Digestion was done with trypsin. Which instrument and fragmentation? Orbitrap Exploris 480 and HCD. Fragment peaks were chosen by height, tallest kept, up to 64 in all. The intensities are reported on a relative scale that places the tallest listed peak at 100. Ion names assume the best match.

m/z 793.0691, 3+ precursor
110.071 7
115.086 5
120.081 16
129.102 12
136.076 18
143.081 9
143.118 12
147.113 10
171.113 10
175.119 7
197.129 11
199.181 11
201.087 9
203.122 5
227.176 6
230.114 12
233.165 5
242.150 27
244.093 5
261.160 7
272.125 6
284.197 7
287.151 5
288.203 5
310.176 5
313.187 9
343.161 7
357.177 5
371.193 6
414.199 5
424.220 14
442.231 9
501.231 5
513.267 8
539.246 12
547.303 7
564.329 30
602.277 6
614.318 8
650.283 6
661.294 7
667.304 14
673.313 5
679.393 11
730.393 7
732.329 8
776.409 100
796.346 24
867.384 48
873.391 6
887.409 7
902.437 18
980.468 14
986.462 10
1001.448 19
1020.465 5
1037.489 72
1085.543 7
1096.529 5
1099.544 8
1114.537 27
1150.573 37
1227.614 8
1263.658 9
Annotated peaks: 115.086: a2; 129.102: y1-H2O; 136.076: imm Y; 143.081: b2; 143.118: int(AV-CO); 147.113: y1; 171.113: int(AV); 199.181: int(LL-CO); 201.087: int(AE); 227.176: int(LL); 242.150: b3; 244.093: int(EN); 272.125: int(AEA); 284.197: int(LIG); 310.176: y2; 313.187: b4; 357.177: int(ENL); 371.193: int(AVAE); 414.199: int(GENL); 424.220: y3; 442.231: b5; 513.267: b6; 539.246: y4; 614.318: b7; 650.283: y5-NH3; 667.304: y5; 796.346: y6; 867.384: y7; 887.409: b10; 980.468: y8; 1001.448: b11; 1020.465: y9-NH3; 1037.489: y9; 1096.529: b12-H2O; 1114.537: b12; 1150.573: y10; 1227.614: b13; 1263.658: y11
Putative peptide: AAVAEATSGENLLIGIAEQDNYK
Certainty: confident, 99%
Not ruled out: none in contention
Elemental formula: C102H165N27O38 | Cleavages seen: 19 of 22 | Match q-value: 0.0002 | Observed mass: 2376.185 Da | Order taken from the database: S8-E10